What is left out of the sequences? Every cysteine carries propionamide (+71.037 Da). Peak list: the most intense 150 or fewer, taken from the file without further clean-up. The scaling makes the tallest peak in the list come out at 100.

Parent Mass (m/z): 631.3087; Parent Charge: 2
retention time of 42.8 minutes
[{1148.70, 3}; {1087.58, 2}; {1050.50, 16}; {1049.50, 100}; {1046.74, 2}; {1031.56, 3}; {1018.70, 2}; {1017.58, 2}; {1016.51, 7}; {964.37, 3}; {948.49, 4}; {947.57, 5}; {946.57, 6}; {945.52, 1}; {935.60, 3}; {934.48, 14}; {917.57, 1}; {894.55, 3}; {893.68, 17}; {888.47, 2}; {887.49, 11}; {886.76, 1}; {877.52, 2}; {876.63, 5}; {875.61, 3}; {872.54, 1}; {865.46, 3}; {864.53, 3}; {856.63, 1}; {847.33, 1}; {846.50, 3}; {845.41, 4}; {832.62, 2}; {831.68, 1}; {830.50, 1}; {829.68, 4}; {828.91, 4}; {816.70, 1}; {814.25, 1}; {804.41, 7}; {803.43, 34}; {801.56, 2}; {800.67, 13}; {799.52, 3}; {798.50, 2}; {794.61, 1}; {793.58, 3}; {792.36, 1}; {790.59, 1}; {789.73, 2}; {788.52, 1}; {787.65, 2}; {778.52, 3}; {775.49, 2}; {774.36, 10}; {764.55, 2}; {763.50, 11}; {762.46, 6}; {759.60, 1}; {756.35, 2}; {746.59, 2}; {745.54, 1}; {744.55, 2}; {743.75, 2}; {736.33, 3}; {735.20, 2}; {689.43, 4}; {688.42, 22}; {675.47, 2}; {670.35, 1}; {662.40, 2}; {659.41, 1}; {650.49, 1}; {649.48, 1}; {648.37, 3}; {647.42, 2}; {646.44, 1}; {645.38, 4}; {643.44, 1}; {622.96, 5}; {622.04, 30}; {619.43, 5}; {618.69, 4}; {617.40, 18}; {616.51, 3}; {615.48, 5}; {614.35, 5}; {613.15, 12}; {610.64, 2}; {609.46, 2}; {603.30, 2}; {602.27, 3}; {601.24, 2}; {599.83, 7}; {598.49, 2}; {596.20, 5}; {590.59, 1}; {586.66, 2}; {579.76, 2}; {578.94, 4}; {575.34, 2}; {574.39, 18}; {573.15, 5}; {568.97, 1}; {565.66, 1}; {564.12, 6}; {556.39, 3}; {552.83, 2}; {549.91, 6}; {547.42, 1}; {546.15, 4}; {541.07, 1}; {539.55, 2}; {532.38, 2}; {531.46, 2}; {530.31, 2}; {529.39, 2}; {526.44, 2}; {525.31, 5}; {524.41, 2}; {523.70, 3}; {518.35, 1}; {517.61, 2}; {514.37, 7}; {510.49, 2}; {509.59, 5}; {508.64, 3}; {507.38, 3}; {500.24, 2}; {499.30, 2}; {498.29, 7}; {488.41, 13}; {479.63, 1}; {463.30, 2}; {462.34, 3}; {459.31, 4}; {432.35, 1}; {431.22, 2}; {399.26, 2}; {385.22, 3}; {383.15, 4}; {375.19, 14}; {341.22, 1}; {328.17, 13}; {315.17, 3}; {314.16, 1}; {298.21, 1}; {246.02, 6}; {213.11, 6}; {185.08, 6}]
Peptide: LVDMDAEIEAR (very high)
Mods: none; Chemical formula: C52H88N14O20S; Monoisotopic mass: 1260.6020 Da; Error: +0.7 ppm; Bonds covered: 8 of 10; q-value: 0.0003; Residues the ladder does not order: L1-V2, A10-R11
Marked peaks: 213.11 b2; 328.17 b3; 375.19 y3; 431.22 a4; 459.31 b4; 488.41 y4; 556.39 b5-H2O; 574.39 b5; 575.34 b5 13C; 617.40 y5; 622.04 prec-H2O++; 645.38 b6; 646.44 b6 13C; 688.42 y6; 689.43 y6 13C; 774.36 b7; 775.49 b7 13C; 803.43 y7; 804.41 y7 13C; 887.49 b8; 888.47 b8 13C; 934.48 y8; 935.60 y8 13C; 1016.51 b9; 1017.58 b9 13C; 1031.56 y9-H2O; 1049.50 y9; 1050.50 y9 13C

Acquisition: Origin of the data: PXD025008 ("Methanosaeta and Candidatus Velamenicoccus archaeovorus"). Experimental condition: run type: fraction series; organism: Methanosaeta and Candidatus Velamenicoccus archaeovorus (enrichment culture); material: cells; medium: methanogenic medium with limonene as carbon source; extract: 10 000 S pellet (10kS cells); fraction: gel slice 10. The enzyme used for digestion was trypsin. Instrument and fragmentation method: LTQ Orbitrap Velos, CID. Low-resolution MS/MS; allow 0.5 m/z on fragment masses.